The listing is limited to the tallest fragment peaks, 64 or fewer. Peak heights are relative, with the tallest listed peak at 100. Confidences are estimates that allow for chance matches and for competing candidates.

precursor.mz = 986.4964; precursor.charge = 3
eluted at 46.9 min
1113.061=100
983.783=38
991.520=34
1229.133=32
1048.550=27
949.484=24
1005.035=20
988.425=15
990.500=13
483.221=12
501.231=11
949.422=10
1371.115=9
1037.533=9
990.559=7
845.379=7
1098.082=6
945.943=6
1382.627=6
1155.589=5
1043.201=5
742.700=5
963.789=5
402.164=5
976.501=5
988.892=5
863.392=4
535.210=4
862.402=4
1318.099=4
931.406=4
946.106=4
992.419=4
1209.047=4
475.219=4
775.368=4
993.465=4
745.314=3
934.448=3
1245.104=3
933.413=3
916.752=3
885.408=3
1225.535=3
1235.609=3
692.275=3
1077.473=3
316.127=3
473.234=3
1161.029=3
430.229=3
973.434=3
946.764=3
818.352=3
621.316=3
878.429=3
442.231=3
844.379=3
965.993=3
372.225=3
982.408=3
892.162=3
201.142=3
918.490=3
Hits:
- GENTVFDVSPPVMPVSVEHQHVTVPQK | 0.90
Modifications: none; Elemental formula: C131H205N35O41S; Theoretical neutral mass: 2956.4753 Da; Intensity explained: 29%; Bond coverage: 7 of 26; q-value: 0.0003
Peak assignments: 1229.133 [y22^2], 1048.550 [y19^2], 1005.035 [y18^2], 483.221 [b5-H2O], 501.231 [b5], 949.422 [b9], 845.379 [b8-NH3], 1098.082 [y20^2], 1155.589 [y21^2], 402.164 [b4], 862.402 [b8], 931.406 [b9-H2O], 745.314 [b7-H2O], 1235.609 [b23-NH3^2], 473.234 [a5], 844.379 [b8-H2O], 372.225 [y3]

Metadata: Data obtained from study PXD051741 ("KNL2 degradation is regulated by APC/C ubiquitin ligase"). In terms of species, the sample is from Arabidopsis thaliana. Experimental condition: extract: IgG bead affinity purification, in-gel tryptic digest. Enzyme: trypsin. The data come from maXis.